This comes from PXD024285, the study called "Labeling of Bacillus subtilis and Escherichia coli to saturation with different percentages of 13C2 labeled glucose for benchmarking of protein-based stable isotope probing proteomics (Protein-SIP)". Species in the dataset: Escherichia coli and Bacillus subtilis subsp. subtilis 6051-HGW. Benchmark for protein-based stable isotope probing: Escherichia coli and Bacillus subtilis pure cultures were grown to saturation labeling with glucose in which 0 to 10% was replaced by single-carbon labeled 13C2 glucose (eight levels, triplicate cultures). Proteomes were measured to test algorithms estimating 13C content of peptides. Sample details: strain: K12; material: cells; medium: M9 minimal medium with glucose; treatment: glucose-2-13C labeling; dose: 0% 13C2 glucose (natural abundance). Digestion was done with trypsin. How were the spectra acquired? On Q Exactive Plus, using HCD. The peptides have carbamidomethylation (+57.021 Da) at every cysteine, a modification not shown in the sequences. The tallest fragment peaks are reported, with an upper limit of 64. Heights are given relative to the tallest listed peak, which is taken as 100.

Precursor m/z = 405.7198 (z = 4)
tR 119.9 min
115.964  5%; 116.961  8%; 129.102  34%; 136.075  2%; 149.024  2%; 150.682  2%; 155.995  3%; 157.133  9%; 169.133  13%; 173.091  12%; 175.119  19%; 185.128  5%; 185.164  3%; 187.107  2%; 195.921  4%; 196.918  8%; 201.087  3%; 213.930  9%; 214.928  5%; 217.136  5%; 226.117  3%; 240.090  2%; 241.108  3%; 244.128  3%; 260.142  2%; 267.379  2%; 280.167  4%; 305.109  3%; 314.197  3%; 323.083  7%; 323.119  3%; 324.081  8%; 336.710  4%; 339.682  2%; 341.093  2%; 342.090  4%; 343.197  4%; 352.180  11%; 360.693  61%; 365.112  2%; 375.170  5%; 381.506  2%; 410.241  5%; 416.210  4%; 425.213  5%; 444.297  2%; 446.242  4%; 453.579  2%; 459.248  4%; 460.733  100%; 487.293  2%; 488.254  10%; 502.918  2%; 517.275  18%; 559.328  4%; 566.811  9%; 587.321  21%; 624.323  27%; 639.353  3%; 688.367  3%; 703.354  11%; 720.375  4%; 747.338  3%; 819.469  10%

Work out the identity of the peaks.
175.119  y1
720.375  y5
360.693  y5(2+)
425.213  y6(2+)
460.733  y7(2+)
517.275  y8(2+)
566.811  y9(2+)
624.323  y10(2+)
688.367  y11(2+)
459.248  y11(3+)
488.254  b4
587.321  b5
703.354  y5-17
352.180  y5-17(2+)
416.210  y6-18(2+)
217.136  a2
559.328  a5
157.133  int(IA-28)
173.091  int(AE-28)
185.128  int(IA)
201.087  int(AE)
244.128  int(KD)
260.142  int(MK)
343.197  int(KDV)
375.170  int(MKD)
136.075  immonium Y

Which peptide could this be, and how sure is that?
- LMKDVIAEPYRER (0.99)